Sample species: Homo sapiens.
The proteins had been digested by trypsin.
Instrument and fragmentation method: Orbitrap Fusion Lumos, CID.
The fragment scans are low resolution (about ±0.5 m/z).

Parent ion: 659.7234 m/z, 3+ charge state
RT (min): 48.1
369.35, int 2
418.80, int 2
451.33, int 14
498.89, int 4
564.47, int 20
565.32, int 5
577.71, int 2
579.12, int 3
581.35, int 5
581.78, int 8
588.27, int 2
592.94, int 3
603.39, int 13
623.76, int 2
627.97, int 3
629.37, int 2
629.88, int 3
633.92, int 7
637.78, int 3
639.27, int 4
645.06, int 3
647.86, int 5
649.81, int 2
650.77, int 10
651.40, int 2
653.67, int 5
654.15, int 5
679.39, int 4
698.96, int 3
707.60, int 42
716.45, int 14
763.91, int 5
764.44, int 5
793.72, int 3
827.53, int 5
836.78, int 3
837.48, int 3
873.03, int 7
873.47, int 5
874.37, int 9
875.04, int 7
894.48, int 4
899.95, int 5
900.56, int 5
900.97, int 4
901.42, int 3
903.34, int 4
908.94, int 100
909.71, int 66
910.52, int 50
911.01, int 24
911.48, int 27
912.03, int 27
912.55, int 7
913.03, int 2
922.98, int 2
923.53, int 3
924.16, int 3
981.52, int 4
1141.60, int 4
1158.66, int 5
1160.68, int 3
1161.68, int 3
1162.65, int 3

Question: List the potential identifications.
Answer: {"(+304.21)-K(+304.21)VC(+57.02)STNDLK(+304.21)": "99%"}

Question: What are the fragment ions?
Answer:
ion	m/z
y1	451.33
y2	564.47
y2+i	565.32
b5(2+)	592.94
y3	679.39
b7(2+)	707.60
y5	894.48
y6	981.52
y7	1141.60

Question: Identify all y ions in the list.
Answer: y1, y2, y3, y5, y6 and y7.